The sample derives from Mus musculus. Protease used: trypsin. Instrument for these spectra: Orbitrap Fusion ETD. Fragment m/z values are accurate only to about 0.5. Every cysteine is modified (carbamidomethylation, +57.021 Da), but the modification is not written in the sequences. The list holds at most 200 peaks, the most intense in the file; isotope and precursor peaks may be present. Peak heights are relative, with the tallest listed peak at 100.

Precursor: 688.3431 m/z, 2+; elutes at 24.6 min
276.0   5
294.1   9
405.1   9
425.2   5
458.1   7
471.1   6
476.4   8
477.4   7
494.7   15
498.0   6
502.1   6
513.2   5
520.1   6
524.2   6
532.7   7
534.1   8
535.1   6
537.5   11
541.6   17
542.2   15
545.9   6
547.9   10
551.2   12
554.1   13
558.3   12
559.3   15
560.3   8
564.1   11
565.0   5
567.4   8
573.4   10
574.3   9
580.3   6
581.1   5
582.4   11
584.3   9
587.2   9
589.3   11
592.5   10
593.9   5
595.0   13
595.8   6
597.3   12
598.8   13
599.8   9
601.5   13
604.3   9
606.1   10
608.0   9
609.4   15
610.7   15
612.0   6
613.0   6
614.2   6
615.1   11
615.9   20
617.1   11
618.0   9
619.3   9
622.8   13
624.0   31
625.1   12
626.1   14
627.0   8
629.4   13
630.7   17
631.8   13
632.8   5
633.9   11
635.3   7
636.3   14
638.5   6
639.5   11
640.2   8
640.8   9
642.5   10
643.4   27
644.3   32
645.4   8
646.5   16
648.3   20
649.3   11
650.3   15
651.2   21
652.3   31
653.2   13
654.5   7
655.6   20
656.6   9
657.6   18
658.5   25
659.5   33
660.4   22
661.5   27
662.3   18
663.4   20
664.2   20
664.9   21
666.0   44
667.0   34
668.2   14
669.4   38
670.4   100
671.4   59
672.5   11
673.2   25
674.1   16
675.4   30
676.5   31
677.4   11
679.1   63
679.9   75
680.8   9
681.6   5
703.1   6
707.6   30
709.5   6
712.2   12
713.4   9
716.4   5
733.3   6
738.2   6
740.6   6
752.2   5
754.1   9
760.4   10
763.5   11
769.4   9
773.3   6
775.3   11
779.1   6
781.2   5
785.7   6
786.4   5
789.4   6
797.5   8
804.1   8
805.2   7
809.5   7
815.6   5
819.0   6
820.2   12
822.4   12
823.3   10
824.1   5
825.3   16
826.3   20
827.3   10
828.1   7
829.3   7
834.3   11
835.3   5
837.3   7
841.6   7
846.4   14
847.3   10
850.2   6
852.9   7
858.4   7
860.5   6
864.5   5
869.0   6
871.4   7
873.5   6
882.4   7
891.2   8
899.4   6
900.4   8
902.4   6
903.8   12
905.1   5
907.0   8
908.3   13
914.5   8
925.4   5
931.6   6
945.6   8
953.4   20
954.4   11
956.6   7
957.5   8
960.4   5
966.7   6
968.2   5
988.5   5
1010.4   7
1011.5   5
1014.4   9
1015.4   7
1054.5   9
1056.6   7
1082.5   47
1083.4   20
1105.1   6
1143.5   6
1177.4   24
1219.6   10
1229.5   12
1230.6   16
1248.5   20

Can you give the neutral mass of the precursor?
M = (m/z − 1.00728) × 2 = 1374.672 Da.

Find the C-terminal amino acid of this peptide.
Lysine (K).

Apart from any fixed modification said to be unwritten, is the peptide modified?
No reportable modification.

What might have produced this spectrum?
{"RHMEASLQEFK": "99%"}

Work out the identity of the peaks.
294.1 -> y2 or b2, 425.2 -> b3, 551.2 -> y4, 554.1 -> b4, 679.1 -> prec-H2O 2+, 712.2 -> b6, 822.4 -> y7, 825.3 -> b7, 953.4 -> b8, 954.4 -> b8 isotope, 1082.5 -> y9 or b9, 1219.6 -> y10, 1229.5 -> b10